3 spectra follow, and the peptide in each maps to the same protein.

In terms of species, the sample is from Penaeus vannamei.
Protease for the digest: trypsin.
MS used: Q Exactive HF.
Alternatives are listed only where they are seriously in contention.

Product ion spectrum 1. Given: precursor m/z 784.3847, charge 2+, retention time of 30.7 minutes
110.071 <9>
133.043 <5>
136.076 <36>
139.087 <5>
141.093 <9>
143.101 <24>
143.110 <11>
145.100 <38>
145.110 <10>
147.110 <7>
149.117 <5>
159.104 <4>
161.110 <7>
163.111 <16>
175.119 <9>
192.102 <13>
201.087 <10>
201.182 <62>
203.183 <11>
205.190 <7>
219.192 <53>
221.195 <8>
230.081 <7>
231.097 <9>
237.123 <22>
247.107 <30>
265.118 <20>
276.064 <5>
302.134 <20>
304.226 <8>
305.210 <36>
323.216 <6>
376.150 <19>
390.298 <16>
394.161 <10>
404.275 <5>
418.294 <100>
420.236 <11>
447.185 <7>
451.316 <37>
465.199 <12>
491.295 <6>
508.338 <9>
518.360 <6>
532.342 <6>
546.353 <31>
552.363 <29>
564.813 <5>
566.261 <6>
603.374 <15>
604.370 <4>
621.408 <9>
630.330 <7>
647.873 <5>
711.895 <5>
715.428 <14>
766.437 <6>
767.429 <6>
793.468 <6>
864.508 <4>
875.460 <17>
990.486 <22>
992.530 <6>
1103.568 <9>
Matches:
- YTEALDC(cam)YTK(itraq8) (confidence 0.99)
Interpreted peaks: 451.316 is y1 | 305.210 is whole tag | 136.076 is Y immonium | 247.107 is b2-H2O | 552.363 is y2 | 237.123 is a2 | 990.486 is y5 | 302.134 is int(TEA) | 265.118 is b2 | 376.150 is b3-H2O | 875.460 is y4 | 715.428 is y3 | 465.199 is b4 | 394.161 is b3 | 1103.568 is y6 | 447.185 is b4-H2O | 133.043 is C(cam) immonium

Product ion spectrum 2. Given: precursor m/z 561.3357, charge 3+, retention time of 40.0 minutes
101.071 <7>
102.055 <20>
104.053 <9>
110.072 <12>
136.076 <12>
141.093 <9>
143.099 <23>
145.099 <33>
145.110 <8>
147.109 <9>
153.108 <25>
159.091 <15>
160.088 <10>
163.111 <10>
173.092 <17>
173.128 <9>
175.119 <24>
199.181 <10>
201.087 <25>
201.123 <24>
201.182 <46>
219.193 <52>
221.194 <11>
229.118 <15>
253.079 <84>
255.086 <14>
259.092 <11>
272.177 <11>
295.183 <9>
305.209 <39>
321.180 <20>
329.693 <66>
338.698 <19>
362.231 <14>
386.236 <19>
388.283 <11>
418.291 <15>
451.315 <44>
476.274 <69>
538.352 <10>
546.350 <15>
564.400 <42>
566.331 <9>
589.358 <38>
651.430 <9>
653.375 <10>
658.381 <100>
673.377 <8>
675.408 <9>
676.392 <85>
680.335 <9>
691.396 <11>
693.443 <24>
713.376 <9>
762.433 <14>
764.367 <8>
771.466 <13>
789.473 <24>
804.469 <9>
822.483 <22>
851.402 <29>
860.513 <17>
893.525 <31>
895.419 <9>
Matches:
- (itraq8)-GNLSIAEEK(itraq8)L (confidence 0.99)
Interpreted peaks: 658.381 is b4-H2O | 676.392 is b4 | 476.274 is b2 | 564.400 is y2 | 305.209 is whole tag | 589.358 is b3 | 893.525 is y5 | 693.443 is y3 | 789.473 is b5 | 822.483 is y4 | 102.055 is E immonium | 860.513 is b6 | 362.231 is b1 | 771.466 is b5-H2O | 804.469 is y4-H2O

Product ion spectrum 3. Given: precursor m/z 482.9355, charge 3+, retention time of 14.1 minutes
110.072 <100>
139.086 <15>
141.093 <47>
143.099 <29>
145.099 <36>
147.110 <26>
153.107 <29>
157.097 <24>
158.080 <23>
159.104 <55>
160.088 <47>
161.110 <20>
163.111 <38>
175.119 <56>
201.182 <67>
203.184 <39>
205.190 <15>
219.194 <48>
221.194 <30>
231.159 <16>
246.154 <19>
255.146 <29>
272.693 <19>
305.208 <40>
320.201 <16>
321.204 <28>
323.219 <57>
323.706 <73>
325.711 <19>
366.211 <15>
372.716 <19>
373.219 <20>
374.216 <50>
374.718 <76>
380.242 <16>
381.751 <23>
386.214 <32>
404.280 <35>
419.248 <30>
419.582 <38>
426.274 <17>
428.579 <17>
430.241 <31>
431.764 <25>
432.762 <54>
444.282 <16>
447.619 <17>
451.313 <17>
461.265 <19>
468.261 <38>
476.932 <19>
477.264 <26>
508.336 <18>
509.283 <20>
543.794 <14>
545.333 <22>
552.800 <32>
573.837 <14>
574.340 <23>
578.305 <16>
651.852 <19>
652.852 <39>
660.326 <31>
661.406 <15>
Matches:
- (itraq8)-RTPQTESAPR (confidence 0.98)
Interpreted peaks: 175.119 is y1 | 552.800 is b7(2+) | 430.241 is y4 | 660.326 is y6 | 255.146 is y2-NH3 | 321.204 is b3-H2O(2+) | 477.264 is prec-NH3(3+) | 545.333 is b2-NH3 | 509.283 is b6(2+) | 476.932 is prec-H2O(3+) | 231.159 is b1(2+) | 543.794 is b7-H2O(2+)

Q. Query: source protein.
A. Secreted protein (C7M84_008065, A0A3R7MDK8).

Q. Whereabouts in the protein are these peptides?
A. RTPQTESAPR (83-92), YTEALDCYTK (118-127), GNLSIAEEKL (208-217).

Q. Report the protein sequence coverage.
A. 8% of the sequence (30 out of 364 residues).